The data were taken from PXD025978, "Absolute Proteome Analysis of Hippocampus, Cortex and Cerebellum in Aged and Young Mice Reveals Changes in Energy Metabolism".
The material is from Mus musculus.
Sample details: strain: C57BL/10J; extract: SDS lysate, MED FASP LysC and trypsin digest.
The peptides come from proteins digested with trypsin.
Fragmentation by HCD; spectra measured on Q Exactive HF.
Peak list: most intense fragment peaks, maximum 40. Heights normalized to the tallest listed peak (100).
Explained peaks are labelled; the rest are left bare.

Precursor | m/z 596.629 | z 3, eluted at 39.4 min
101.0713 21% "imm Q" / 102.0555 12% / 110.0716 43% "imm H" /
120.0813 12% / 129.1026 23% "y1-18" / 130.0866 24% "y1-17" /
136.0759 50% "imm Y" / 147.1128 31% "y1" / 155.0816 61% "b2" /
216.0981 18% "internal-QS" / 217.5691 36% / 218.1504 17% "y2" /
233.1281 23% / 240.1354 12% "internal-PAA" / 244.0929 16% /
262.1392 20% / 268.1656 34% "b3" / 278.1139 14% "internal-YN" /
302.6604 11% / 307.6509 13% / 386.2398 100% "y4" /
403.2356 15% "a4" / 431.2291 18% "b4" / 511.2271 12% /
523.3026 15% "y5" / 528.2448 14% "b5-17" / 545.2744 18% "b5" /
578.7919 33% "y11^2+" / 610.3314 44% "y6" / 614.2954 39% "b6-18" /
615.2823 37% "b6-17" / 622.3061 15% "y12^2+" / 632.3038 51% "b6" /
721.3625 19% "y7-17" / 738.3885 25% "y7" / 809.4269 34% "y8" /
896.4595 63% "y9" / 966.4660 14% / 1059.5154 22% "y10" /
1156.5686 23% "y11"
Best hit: PGLYNSPYSAQSHPAAK
Confidence: very high, 99%
Monoisotopic mass: 1786.8638 Da | Matched intensity: 85% | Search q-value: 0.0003 | Protein match: Sorbin and SH3 domain-containing protein 2 (Sorbs2, Q3UTJ2) | Species: Mus musculus